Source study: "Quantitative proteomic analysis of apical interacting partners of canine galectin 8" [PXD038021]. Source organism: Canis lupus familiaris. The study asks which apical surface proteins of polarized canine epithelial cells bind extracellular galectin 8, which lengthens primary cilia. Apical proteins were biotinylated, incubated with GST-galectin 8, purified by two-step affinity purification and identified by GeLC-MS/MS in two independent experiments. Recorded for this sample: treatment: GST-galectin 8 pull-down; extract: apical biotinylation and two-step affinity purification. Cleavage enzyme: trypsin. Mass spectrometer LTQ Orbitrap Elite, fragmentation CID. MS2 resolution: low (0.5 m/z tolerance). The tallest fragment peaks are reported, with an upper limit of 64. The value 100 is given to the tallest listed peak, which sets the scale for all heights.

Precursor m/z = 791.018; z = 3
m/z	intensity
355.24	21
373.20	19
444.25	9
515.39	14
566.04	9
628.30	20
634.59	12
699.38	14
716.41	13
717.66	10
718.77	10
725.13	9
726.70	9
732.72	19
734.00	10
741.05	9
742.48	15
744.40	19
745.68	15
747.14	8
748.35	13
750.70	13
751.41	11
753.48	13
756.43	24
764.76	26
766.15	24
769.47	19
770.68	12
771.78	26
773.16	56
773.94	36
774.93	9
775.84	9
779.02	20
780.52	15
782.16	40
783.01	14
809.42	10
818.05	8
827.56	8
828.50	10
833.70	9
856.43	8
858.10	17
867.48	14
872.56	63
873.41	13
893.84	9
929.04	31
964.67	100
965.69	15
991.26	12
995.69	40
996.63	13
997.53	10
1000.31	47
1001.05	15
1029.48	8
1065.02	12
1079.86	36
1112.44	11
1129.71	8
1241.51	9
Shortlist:
1. AAAPAPEEEMDEC[Propionamide]EQALAAEPK (likely, 70%)
2. anything else (unlikely, 30%)
Measured neutral mass: 2370.032 Da
What each peak is:
mz,ion
964.67,b18^2+
872.56,b16^2+
773.16,b14^2+
1000.31,b19^2+
995.69,y17^2+
1079.86,y19^2+
929.04,b17^2+
355.24,y3-18
628.30,y6
373.20,y3
699.38,y7
515.39,y5
753.48,y13^2+
1112.44,b11
1241.51,b12
444.25,y4
818.05,y14^2+
827.56,y8